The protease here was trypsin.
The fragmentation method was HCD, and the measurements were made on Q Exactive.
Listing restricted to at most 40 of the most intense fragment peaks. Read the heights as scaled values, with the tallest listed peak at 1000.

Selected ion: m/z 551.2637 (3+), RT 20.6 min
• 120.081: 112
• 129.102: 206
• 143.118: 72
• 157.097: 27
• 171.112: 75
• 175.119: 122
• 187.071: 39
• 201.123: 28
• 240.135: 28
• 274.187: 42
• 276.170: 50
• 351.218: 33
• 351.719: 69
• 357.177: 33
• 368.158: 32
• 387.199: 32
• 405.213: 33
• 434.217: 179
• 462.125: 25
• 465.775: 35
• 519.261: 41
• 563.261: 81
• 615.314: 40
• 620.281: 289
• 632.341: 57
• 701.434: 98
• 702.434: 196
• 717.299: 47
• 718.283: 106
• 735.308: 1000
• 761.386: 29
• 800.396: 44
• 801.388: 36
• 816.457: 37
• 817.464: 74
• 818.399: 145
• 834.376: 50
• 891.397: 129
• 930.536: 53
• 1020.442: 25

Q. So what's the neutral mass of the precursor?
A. The calculation (m/z − 1.00728) × 3 returns 1650.769 Da.

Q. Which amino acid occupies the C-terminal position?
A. It is arginine (R).

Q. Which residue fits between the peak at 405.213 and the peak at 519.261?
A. The residue mass of asparagine (N) is 114.043, which matches the gap of 114.048.

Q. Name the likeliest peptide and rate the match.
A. FKENLEGVN(deam)GEC(cam)VR, almost certain

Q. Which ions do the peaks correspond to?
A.
- immonium F, 120.081
- internal GV-CO, 129.102
- internal GV, 157.097
- y1, 175.119
- internal EG, 187.071
- y2, 274.187
- b2, 276.170
- internal ENL, 357.177
- y6++, 368.158
- b3-H2O, 387.199
- b3, 405.213
- y3, 434.217
- internal N(deam)GEC(cam), 462.125
- b4, 519.261
- y4, 563.261
- b5-NH3, 615.314
- y5, 620.281
- b5, 632.341
- y6-H2O, 717.299
- y6-NH3, 718.283
- y6, 735.308
- b6, 761.386
- b7-H2O, 800.396
- b7, 818.399
- y7, 834.376
- y8, 891.397
- y9, 1020.442

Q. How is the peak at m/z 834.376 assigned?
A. The annotation at m/z 834.376 is y7, which stands for the last 7 residues (VNGECVR), charge 1+.

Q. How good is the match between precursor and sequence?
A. With a calculated m/z of 551.2630, the error comes to +1.3 ppm.

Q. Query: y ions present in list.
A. y1, y2, y3, y4, y5, y6, y7, y8 and y9.